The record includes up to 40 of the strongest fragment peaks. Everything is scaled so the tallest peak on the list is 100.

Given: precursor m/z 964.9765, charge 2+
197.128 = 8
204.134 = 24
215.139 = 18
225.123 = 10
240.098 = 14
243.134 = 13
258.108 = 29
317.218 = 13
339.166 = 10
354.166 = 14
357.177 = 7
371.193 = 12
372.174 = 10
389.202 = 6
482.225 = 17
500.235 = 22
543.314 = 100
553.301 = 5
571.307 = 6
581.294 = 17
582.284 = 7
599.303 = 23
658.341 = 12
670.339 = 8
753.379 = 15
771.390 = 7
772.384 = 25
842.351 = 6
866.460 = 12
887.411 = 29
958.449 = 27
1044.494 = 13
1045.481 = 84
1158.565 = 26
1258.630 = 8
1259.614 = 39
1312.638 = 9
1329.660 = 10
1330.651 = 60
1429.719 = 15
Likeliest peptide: EIEQVATISAN[Deamidated]NDPEIGK
Confidence in the match: 0.95
PTMs: deamidation on N11; Elemental formula: C81H133N21O33; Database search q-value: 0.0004; Observed mass: 1927.938 Da; Residues the ladder does not order: E1-I2, P14-E15, G17-K18
Marked peaks: y2 (204.134), y3 (317.218), y5 (543.314), y6 (658.341), y7 (772.384), y8 (887.411), y9 (958.449), y10 (1045.481), y11 (1158.565), y12 (1259.614), y13 (1330.651), y14 (1429.719), b2 (243.134), b3 (372.174), b4 (500.235), b5 (599.303), b6 (670.339), b7 (771.390), y13-H2O (1312.638), b2-H2O (225.123), b3-H2O (354.166), b4-H2O (482.225), b5-H2O (581.294), b7-H2O (753.379), b8-H2O (866.460), a2 (215.139), a5 (571.307), internal EQ-H2O (240.098), internal EQ (258.108), internal EQV-H2O (339.166), internal EQV (357.177), internal IEQ (371.193)

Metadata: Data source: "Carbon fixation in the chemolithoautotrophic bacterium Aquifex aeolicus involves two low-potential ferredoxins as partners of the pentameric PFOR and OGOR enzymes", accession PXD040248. Species: Aquifex aeolicus. The sample: strain: VF5; material: cells; medium: SME mineral medium with thiosulfate under H2/CO2; time: late exponential phase; extract: total protein extract (5% SDS), S-Trap digestion. Digestion of the proteins employed trypsin. Acquisition: HCD on Q Exactive.